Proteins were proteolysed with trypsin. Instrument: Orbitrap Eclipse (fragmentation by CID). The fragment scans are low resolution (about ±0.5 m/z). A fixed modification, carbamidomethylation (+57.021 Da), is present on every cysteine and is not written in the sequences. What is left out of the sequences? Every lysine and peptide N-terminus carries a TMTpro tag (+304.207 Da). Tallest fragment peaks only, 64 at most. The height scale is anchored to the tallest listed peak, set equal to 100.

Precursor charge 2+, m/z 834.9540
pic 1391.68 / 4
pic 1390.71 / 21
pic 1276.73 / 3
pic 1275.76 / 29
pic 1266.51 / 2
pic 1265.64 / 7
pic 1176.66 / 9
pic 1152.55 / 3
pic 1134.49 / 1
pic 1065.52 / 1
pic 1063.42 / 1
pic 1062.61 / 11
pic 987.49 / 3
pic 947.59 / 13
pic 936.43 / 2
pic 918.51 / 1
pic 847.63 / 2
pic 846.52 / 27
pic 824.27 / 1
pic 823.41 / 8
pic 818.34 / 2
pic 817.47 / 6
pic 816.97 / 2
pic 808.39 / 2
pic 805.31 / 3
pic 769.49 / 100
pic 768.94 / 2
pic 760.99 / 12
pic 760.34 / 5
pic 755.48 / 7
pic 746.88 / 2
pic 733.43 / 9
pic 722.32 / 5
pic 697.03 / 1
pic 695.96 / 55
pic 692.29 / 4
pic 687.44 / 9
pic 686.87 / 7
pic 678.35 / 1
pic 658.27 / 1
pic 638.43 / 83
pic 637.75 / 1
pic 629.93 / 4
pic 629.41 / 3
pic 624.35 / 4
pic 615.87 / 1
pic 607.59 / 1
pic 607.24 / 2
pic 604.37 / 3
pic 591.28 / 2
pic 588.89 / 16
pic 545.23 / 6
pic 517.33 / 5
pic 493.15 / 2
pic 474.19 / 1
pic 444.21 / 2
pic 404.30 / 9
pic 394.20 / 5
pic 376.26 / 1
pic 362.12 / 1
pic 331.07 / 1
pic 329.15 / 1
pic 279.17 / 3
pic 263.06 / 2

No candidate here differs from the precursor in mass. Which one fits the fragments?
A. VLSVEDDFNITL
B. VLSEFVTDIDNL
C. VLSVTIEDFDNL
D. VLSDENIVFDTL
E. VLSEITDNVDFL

VLSEITDNVDFL (E). Number of matched b and y ions: 10 for A, 10 for B, 6 for C, 6 for D and 20 for E.

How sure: secure
Peak assignments: 279.17: y2+, 394.20: y3+, 607.24: y5+, 722.32: y6+, 823.41: y7+, 936.43: y8+, 1152.55: y10+, 1265.64: y11+, 404.30: b1+, 517.33: b2+, 604.37: b3+, 733.43: b4+, 846.52: b5+, 947.59: b6+, 1062.61: b7+, 1176.66: b8+, 1275.76: b9+, 1390.71: b10+, 805.31: y7-H2O+, 824.27: y7+ 13C, 847.63: b5+ 13C, 1063.42: b7+ 13C, 1266.51: y11+ 13C, 1276.73: b9+ 13C, 1391.68: b10+ 13C